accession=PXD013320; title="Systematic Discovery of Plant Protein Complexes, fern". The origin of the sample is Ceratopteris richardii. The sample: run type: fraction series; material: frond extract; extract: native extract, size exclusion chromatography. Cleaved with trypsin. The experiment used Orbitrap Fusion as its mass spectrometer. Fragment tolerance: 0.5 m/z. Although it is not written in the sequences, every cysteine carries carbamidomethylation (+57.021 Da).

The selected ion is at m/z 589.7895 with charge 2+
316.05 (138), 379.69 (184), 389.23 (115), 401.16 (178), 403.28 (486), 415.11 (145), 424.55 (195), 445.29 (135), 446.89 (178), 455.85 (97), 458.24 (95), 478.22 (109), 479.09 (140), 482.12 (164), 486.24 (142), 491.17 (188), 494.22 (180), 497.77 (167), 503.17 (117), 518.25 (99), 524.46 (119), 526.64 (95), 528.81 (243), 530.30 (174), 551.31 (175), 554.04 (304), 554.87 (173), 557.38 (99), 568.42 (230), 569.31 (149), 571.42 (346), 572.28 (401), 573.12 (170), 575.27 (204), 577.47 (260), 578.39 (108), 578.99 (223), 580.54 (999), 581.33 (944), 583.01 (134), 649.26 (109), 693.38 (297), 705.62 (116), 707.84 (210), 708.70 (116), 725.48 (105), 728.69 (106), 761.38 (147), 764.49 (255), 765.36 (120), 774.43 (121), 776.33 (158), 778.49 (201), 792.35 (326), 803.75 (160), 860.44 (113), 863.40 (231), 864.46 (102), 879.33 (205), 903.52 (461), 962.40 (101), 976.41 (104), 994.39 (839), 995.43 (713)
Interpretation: ALDDANTSLMK
Estimated probability: 0.99
Molecular formula: C48H83N13O19S
Theoretical neutral mass: 1177.5649 Da
Taxon: Ceratopteris richardii
Measured neutral mass: 1177.564 Da
Order taken from the database: N6-T7, S8-K11
Fragment assignments:
m/z 415.11: b4
m/z 478.22: y4
m/z 486.24: b5
m/z 554.04: y10²⁺
m/z 580.54: precursor-H2O²⁺
m/z 693.38: y6
m/z 764.49: y7
m/z 765.36: y7 13C
m/z 879.33: y8
m/z 994.39: y9